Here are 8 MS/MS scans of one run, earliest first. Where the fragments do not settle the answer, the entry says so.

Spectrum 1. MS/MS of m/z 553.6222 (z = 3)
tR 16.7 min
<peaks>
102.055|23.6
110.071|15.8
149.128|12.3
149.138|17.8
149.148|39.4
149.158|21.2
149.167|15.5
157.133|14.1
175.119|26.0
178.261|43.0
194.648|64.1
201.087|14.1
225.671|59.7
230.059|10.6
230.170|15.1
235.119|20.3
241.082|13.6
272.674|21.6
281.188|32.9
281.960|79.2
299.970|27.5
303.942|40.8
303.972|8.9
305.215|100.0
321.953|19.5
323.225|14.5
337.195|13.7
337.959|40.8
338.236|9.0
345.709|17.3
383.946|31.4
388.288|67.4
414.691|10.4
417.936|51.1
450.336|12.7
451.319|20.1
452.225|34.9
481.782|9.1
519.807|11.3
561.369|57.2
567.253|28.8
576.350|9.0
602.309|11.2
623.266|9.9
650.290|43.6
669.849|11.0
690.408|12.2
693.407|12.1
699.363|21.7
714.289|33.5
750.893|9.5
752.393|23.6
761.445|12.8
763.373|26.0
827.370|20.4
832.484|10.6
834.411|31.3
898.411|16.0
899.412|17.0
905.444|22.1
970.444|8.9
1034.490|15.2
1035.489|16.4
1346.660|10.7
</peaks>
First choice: K(+304.21)QEAAIM(+15.99)DYNR
Confidence: probable
Protein's organism: Mus musculus
Order not fixed by the main ion series: K1-Q2, Y9-N10
Fragment annotation: 102.055 (imm(E)), 175.119 (y(1)), 272.674 (b(2)-NH3++), 281.188 (b(2)++), 305.215 (tag ion), 337.195 (b(3)-NH3++), 345.709 (b(3)++), 452.225 (y(3)), 561.369 (b(2)), 567.253 (y(4)), 650.290 (y(5)-CH4SO), 690.408 (b(3)), 714.289 (y(5)), 761.445 (b(4)), 763.373 (y(6)-CH4SO), 827.370 (y(6)), 832.484 (b(5)), 834.411 (y(7)-CH4SO), 898.411 (y(7)), 899.412 (y(7) iso1), 905.444 (y(8)-CH4SO), 1034.490 (y(9)-CH4SO), 1035.489 (y(9)-CH4SO iso1)

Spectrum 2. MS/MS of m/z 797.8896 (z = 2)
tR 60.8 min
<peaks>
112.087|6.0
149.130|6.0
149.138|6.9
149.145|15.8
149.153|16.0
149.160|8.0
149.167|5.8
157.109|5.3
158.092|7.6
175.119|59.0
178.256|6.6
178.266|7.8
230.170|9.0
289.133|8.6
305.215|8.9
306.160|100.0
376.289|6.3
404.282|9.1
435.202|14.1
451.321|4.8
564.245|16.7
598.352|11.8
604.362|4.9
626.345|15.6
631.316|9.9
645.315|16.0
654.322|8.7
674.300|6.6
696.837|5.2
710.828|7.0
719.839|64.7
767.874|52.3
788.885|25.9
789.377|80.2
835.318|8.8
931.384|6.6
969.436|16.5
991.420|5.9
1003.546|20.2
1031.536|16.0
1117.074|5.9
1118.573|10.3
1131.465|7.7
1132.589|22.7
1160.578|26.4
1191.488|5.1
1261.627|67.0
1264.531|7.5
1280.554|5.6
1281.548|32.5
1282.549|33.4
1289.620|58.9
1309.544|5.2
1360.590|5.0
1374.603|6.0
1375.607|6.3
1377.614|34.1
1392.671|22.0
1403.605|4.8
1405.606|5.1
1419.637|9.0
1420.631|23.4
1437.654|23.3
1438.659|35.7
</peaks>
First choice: (+304.21)-VAELYEEEMR + a sodium ion in place of a proton (+21.982 Da) (site open)
Confidence: probable
Protein's organism: Mus musculus
Fragment annotation: 112.087 (imm(R-NH3)), 157.109 (y(1)-H2O), 158.092 (y(1)-NH3), 175.119 (y(1)), 289.133 (y(2)-NH3), 305.215 (tag ion), 306.160 (y(2)), 376.289 (a(1)), 404.282 (b(1)), 435.202 (y(3)), 564.245 (y(4)), 598.352 (a(3)), 626.345 (b(3)), 788.885 (parent-H2O++), 789.377 (parent-NH3++), 969.436 (y(7)), 1003.546 (a(6)), 1031.536 (b(6)), 1132.589 (a(7)), 1160.578 (b(7)), 1191.488 (y(9)), 1261.627 (a(8)), 1289.620 (b(8))

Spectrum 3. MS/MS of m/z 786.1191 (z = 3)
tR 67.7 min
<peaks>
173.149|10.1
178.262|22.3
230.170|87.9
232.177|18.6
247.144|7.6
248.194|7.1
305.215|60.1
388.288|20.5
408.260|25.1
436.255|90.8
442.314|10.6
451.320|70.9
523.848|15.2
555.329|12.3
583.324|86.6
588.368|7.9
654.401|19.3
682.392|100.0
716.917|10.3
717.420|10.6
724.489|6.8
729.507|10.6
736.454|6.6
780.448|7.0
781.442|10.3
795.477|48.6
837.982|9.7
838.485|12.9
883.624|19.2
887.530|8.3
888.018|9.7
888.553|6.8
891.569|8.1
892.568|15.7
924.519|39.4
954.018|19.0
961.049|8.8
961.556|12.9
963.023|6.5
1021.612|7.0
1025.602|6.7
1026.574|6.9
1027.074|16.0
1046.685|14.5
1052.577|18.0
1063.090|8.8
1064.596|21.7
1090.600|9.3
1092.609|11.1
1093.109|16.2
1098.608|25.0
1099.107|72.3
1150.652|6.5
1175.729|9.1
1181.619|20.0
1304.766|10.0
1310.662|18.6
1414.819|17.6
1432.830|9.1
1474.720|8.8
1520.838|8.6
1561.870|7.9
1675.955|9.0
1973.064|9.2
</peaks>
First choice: (+304.21)-MFVLEQEEYK(+304.21)K(+304.21)
Confidence: confident
Specificity: one end was not made by the enzyme
Order not fixed by the main ion series: none
Fragment annotation: 247.144 (internal FV), 305.215 (tag ion), 408.260 (a(1)), 436.255 (b(1)), 442.314 (y(2)++), 451.320 (y(1)), 523.848 (y(3)++), 555.329 (a(2)), 583.324 (b(2)), 588.368 (y(4)++), 654.401 (a(3)), 682.392 (b(3)), 716.917 (y(6)++), 717.420 (y(6)++ iso1), 780.448 (parent-NH3+++), 781.442 (y(7)++), 795.477 (b(4)), 837.982 (y(8)++), 838.485 (y(8)++ iso1), 883.624 (y(2)), 924.519 (b(5)), 961.049 (y(10)++), 961.556 (y(10)++ iso1), 1046.685 (y(3)), 1052.577 (b(6)), 1175.729 (y(4)), 1181.619 (b(7)), 1304.766 (y(5)), 1310.662 (b(8)), 1414.819 (y(6)-H2O), 1432.830 (y(6)), 1561.870 (y(7))

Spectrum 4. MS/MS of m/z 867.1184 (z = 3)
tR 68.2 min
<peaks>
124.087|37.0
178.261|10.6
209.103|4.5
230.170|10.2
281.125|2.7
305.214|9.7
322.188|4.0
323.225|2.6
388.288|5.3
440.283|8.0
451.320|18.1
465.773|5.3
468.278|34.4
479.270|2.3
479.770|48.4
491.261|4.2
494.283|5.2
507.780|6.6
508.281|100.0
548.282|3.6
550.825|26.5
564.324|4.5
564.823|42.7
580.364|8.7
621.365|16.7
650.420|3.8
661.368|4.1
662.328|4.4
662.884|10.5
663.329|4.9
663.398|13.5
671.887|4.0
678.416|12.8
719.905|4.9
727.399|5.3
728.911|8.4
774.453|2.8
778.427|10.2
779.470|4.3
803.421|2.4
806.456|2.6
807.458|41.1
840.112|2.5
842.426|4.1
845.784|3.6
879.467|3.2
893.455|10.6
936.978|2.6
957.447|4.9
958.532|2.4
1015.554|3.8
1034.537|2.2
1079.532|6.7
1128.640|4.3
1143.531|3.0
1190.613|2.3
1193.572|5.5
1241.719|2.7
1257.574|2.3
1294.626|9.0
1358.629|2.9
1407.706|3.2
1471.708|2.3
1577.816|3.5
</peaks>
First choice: unidentified

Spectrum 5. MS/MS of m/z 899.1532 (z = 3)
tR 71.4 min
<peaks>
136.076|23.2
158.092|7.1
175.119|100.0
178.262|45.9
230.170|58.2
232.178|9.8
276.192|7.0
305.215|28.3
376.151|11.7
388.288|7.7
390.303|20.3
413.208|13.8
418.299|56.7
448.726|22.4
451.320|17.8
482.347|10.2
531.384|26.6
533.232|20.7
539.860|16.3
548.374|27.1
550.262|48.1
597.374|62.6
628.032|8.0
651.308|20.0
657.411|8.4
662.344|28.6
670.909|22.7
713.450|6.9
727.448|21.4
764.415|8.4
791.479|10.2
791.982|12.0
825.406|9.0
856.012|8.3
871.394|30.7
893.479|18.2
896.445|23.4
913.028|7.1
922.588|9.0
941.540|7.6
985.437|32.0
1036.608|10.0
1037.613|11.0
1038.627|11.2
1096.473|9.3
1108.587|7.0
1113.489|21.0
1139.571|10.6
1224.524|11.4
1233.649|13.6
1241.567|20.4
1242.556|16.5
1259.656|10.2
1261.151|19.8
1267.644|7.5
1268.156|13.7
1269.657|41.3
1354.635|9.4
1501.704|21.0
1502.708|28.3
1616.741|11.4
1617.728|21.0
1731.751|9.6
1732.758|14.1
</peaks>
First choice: (+304.21)-LIK(+304.21)DDFLQQNGYTPYDR via the M+1 peak
Confidence: probable
Protein's organism: Mus musculus
Order not fixed by the main ion series: G11-Y12, P14-D16
Fragment annotation: 136.076 (imm(Y)), 158.092 (y(1)-NH3), 175.119 (y(1)), 305.215 (tag ion), 376.151 (internal PYD), 390.303 (a(1)), 418.299 (b(1)), 482.347 (b(3)++), 531.384 (b(2)), 533.232 (y(4)-NH3), 539.860 (b(4)++), 550.262 (y(4)), 597.374 (b(5)++), 651.308 (y(5)), 670.909 (b(6)++), 727.448 (b(7)++), 791.479 (b(8)++), 791.982 (b(8)++ iso1), 871.394 (y(7)), 985.437 (y(8)), 1096.473 (y(9)-NH3), 1113.489 (y(9)), 1224.524 (y(10)-NH3), 1241.567 (y(10)), 1354.635 (y(11)), 1501.704 (y(12)), 1502.708 (y(12) iso1), 1616.741 (y(13)), 1731.751 (y(14)), 1732.758 (y(14) iso1)

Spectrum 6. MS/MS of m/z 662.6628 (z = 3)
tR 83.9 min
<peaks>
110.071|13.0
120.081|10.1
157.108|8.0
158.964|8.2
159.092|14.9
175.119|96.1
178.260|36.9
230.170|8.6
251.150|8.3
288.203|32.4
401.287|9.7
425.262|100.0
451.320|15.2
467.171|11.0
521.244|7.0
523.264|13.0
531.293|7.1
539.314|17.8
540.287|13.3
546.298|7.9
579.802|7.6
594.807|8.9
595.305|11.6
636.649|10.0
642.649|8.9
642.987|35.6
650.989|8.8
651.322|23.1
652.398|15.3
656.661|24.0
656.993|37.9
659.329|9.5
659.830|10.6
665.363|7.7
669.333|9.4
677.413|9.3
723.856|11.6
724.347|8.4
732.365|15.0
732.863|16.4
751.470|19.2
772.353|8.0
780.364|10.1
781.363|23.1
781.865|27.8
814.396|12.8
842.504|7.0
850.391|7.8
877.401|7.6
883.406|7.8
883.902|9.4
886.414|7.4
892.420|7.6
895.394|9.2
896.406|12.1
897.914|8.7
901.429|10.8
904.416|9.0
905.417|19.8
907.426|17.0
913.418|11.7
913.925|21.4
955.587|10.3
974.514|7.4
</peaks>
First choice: (+304.21)-SFLVWVNEEDHLR with a calcium ion in place of two protons (+37.947 Da) (unlocalised)
Confidence: probable
Protein's organism: Mus musculus
Fragment annotation: 110.071 (imm(H)), 120.081 (imm(F)), 157.108 (y(1)-H2O), 159.092 (imm(W)), 175.119 (y(1)), 251.150 (internal HL), 288.203 (y(2)), 425.262 (y(3)), 467.171 (y(7)-NH3++), 523.264 (y(4)-NH3), 539.314 (b(2)), 540.287 (y(4)), 651.322 (y(5)-H2O), 652.398 (b(3)), 656.661 (parent-H2O+++), 656.993 (parent-NH3+++), 669.333 (y(5)), 751.470 (b(4)), 897.914 (b(12)-NH3++)

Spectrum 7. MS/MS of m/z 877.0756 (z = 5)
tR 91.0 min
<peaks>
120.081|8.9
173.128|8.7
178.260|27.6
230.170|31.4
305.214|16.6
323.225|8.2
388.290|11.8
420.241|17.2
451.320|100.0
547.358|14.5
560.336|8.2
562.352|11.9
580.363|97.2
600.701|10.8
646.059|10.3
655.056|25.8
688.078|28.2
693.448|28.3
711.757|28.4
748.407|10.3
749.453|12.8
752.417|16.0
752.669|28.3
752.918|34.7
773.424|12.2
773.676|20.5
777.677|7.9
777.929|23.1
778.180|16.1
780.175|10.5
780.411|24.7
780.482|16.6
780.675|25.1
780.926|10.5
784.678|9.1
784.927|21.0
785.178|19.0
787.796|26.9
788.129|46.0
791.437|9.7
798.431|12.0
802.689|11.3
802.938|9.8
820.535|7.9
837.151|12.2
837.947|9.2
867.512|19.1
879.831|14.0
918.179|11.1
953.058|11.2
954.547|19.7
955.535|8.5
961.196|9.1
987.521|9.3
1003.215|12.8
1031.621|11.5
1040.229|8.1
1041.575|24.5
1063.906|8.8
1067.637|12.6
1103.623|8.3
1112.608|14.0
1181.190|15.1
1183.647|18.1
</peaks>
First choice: (+304.21)-DIK(+304.21)EK(+304.21)LC(+57.02)YVALDFEQEMATAASSSSLEK(+304.21) via the M+1 peak
Confidence: probable
Next best: (+304.21)-DIK(+304.21)EK(+304.21)LC(+57.02)YVALDFEQ(+0.98)EMATAASSSSLEK(+304.21) (unlikely)
The extra dalton could be deamidation or an isotope peak.
Order not fixed by the main ion series: I2-L6, F13-E14, Q15-T19
Fragment annotation (first sequence): 120.081 (imm(F)), 305.214 (tag ion), 420.241 (b(1)), 451.320 (y(1)), 547.358 (b(6)+++), 562.352 (y(2)-H2O), 580.363 (y(2)), 600.701 (b(7)+++), 655.056 (b(8)+++), 688.078 (b(9)+++), 693.448 (y(3)), 711.757 (b(10)+++), 749.453 (b(11)+++), 780.482 (y(4)), 787.796 (b(12)+++), 788.129 (b(12)+++ iso1), 820.535 (b(6)++), 867.512 (y(5)), 879.831 (b(14)+++), 954.547 (y(6)), 1031.621 (b(9)++), 1041.575 (y(7)), 1112.608 (y(8)), 1181.190 (b(12)++), 1183.647 (y(9))

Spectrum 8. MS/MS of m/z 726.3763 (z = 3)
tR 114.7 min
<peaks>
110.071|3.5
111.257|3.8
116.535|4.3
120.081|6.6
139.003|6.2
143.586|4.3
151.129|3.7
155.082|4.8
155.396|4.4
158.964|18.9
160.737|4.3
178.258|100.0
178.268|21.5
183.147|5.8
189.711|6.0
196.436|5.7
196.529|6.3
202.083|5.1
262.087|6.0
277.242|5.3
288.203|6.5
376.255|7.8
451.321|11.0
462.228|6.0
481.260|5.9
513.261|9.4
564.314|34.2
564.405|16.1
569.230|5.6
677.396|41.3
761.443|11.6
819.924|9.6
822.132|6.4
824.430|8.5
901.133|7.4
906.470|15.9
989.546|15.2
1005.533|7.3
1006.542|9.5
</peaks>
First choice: (+304.21)-AMGIM(+15.99)NSFVNDIFERI
Confidence: possible
Next best: (+304.21)-AM(+15.99)GIMNSFVNDIFERI (possible)
The fragments leave the site open.
Fragment annotation (first sequence): 120.081 (imm(F)), 288.203 (y(2)), 376.255 (b(1)), 564.314 (b(3)), 677.396 (b(4)), 824.430 (b(5)), 906.470 (y(7)), 1005.533 (y(8))

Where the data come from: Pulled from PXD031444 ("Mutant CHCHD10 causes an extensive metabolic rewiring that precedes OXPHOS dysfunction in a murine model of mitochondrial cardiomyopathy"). Sample source (organism): Mus musculus. The protein sample was treated with trypsin for digestion. Acquired on Orbitrap Fusion Lumos with HCD.